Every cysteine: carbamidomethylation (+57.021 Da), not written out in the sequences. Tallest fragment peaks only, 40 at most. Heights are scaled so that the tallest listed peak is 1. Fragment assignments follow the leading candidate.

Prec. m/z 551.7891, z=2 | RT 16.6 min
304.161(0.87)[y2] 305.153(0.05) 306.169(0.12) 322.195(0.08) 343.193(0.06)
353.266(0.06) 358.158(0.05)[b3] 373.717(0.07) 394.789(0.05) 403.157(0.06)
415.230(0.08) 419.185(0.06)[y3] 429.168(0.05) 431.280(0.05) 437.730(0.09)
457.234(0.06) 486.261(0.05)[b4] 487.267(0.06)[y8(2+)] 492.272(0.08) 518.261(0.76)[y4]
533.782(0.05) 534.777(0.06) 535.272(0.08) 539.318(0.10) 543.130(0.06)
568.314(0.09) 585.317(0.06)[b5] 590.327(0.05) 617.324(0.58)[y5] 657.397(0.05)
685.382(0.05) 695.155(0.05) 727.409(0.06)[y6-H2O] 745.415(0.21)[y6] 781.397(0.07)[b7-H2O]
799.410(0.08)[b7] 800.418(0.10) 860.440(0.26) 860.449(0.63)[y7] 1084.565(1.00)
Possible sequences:
1) ELDKVVDER | near certain
Modified residues: none
Elemental formula: C46H79N13O18
Calculated monoisotopic mass: 1101.5666 Da
Explained intensity: 54%
Protein's organism: Caulobacter vibrioides
Measured neutral mass: 1101.564 Da

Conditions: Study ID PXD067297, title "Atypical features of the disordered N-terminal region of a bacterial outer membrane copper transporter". The origin of the sample is Caulobacter vibrioides NA1000. Conditions of this sample: strain: NA1000; medium: PYE. Peptides were generated by digestion with trypsin. The mass spectrometer was timsTOF Pro.